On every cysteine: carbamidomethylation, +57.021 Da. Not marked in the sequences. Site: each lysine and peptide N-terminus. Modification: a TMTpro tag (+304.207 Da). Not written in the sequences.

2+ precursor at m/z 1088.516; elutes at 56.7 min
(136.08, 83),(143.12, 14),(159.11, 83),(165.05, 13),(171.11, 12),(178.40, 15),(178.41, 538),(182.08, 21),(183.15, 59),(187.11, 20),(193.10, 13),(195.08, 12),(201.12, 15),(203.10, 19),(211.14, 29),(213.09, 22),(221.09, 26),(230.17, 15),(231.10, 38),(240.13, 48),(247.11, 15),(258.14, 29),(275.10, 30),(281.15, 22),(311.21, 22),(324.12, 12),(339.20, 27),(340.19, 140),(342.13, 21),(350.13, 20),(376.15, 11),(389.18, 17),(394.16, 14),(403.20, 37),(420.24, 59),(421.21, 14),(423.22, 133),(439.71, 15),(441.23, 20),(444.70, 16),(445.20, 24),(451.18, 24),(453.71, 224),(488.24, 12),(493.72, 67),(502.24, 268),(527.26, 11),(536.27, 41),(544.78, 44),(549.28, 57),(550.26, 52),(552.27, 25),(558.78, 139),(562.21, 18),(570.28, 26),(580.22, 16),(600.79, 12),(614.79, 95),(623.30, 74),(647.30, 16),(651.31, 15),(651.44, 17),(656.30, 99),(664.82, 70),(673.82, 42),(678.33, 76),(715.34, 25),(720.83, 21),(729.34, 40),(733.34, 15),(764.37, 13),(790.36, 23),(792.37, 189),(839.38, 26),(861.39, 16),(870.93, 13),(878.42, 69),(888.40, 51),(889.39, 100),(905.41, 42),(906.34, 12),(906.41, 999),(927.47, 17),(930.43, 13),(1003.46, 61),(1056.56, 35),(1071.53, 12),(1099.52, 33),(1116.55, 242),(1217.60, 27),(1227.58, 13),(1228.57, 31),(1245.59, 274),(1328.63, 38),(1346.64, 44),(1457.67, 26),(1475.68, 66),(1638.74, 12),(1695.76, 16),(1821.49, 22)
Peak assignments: 182.08: y1; 281.15: y2; 420.24: b1; 549.28: b2; 678.33: b3; 792.37: b4; 906.41: b5; 1003.46: b6; 1116.55: b7; 1245.59: b8; 1346.64: b9; 1475.68: b10; 1638.74: b11; 1695.76: b12; 888.40: b5-H2O; 889.39: b5-NH3; 1099.52: b7-NH3; 1227.58: b8-H2O; 1228.57: b8-NH3; 1328.63: b9-H2O; 1457.67: b10-H2O; 764.37: a4; 878.42: a5; 1217.60: a8; 143.12: internal GL-CO; 159.11: internal SV-CO; 171.11: internal GL; 183.15: internal PL-CO; 187.11: internal SV; 193.10: internal YG-CO; 201.12: internal LS; 203.10: internal ET-CO; 211.14: internal PL; 213.09: internal ET-H2O; 221.09: internal YG; 231.10: internal ET; 240.13: internal GLS-H2O; 258.14: internal GLS; 340.19: internal PLE; 350.13: internal EYG; 376.15: internal TEY-H2O; 394.16: internal TEY; 421.21: internal YGLS; 441.23: internal PLET; 451.18: internal TEYG; 570.28: internal PLETE; 733.34: internal PLETEY; 136.08: imm(Y)
Interpretation: DEENNPLETEYGLSVY
How sure: confident, 99%
Mods: only the fixed ones
Elemental formula: C89[13C]7H143N19[15N]2O36
Share of listed intensity explained: 56%
Bonds covered: 14 of 15
Protein: DNA replication licensing factor MCM3 (MCM3, P25205)
Position in protein: 178-193
Organism: Homo sapiens
Observed mass: 2175.017 Da

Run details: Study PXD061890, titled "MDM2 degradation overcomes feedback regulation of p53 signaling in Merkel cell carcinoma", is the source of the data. organism=Homo sapiens. Cleaved with trypsin. Recorded with HCD fragmentation (instrument: Orbitrap Fusion Lumos).